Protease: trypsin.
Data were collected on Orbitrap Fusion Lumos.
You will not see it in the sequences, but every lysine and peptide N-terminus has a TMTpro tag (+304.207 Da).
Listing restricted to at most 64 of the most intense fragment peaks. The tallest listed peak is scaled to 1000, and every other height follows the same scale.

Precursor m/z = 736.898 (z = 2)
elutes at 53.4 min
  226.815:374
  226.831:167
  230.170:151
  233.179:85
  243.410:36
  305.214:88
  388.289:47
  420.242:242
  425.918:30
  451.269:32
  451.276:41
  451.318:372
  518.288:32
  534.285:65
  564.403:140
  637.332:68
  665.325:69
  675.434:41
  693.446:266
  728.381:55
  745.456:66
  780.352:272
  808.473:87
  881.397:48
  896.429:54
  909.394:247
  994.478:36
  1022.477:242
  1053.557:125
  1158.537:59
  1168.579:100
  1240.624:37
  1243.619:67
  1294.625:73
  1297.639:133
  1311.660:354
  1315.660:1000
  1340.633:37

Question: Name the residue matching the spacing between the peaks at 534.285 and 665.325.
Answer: They sit 131.040 apart, and that matches methionine (M) (residue mass 131.040).

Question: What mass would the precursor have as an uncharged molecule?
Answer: By the relation M = (m/z − 1.00728) × 2, M is 1471.781 Da.

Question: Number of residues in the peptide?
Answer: It has 7 residues.

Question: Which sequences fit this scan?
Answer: DNMDELK (prob. 99%)

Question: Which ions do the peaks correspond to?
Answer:
305.214  intact tag
420.242  b1
451.318  y1
534.285  b2
564.403  y2
637.332  a3
665.325  b3
675.434  y3-H2O
693.446  y3
728.381  parent-NH3++
780.352  b4
808.473  y4
881.397  a5
909.394  b5
994.478  a6
1022.477  b6
1053.557  y6

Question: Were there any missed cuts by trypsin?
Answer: None were missed.